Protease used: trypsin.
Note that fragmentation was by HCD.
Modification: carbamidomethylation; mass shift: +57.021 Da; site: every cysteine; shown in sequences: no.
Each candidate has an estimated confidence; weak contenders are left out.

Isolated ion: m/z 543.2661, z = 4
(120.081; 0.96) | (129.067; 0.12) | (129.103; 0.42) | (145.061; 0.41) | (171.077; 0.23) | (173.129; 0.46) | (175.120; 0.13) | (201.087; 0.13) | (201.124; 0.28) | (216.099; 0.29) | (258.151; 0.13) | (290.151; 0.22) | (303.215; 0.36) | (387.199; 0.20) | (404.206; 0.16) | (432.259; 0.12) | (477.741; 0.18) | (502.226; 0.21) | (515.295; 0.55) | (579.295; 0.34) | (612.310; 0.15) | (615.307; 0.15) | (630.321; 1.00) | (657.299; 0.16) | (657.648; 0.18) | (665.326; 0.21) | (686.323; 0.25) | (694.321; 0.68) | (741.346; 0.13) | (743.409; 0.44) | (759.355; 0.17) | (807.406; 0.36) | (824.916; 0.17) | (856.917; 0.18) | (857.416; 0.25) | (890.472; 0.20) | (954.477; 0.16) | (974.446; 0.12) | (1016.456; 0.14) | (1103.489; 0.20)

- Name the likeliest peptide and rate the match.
  ISGAEGTKLDDEFLDM[+15.9949]ERK
Estimated confidence: confident

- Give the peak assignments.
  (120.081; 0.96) imm(F) | (129.067; 0.12) int. GA | (129.103; 0.42) y(1)-H2O | (145.061; 0.41) int. SG | (171.077; 0.23) none | (173.129; 0.46) a(2) | (175.120; 0.13) none | (201.087; 0.13) int. AE | (201.124; 0.28) b(2) | (216.099; 0.29) int. SGA | (258.151; 0.13) y(4)-CH4SO^2 | (290.151; 0.22) y(4)^2 | (303.215; 0.36) y(2) | (387.199; 0.20) none | (404.206; 0.16) y(6)^2 | (432.259; 0.12) y(3) | (477.741; 0.18) y(7)^2 | (502.226; 0.21) none | (515.295; 0.55) y(4)-CH4SO | (579.295; 0.34) y(4) | (612.310; 0.15) none | (615.307; 0.15) none | (630.321; 1.00) y(5)-CH4SO | (657.299; 0.16) none | (657.648; 0.18) none | (665.326; 0.21) none | (686.323; 0.25) y(18)^3 | (694.321; 0.68) y(5) | (741.346; 0.13) none | (743.409; 0.44) y(6)-CH4SO | (759.355; 0.17) none | (807.406; 0.36) y(6) | (824.916; 0.17) y(14)-CH4SO^2 | (856.917; 0.18) y(14)^2 | (857.416; 0.25) y(14)^2+i | (890.472; 0.20) y(7)-CH4SO | (954.477; 0.16) y(7) | (974.446; 0.12) none | (1016.456; 0.14) none | (1103.489; 0.20) none

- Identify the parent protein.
  Endophilin-A3 (SH3GL3, Q99963), residues 21 to 39.

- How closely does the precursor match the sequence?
  That is an error of +4.3 ppm, since the calculated m/z is 543.2638.

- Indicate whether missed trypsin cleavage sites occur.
  After K8 and R18; 2 in total.

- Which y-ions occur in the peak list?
  y2, y3, y4, y5, y6, y7, y14 and y18.